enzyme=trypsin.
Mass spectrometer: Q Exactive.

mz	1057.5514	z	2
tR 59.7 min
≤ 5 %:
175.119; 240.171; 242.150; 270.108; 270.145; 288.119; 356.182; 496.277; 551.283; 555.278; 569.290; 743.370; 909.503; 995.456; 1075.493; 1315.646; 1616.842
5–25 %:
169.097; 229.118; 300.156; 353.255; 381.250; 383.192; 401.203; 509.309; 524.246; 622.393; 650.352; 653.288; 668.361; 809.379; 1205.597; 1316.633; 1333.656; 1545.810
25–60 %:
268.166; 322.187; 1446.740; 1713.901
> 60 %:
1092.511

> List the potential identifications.
LDATPAVIQLPWGVESDFR (high, 99%)

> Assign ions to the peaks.
* 175.119 = y1
* 322.187 = y2
* 524.246 = y4
* 653.288 = y5
* 809.379 = y7
* 995.456 = y8
* 1092.511 = y9
* 1205.597 = y10
* 1333.656 = y11
* 1446.740 = y12
* 1545.810 = y13
* 1616.842 = y14
* 1713.901 = y15
* 229.118 = b2
* 300.156 = b3
* 401.203 = b4
* 569.290 = b6
* 668.361 = b7
* 909.503 = b9
* 1075.493 = y9-NH3
* 1315.646 = y11-H2O
* 1316.633 = y11-NH3
* 383.192 = b4-H2O
* 551.283 = b6-H2O
* 650.352 = b7-H2O
* 169.097 = internal-PA
* 242.150 = internal-IQ
* 268.166 = internal-PAV
* 270.108 = internal-DAT-H2O
* 270.145 = internal-ATP
* 288.119 = internal-DAT
* 381.250 = internal-PAVI
* 509.309 = internal-PAVIQ
* 622.393 = internal-PAVIQL

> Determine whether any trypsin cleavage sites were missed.
None.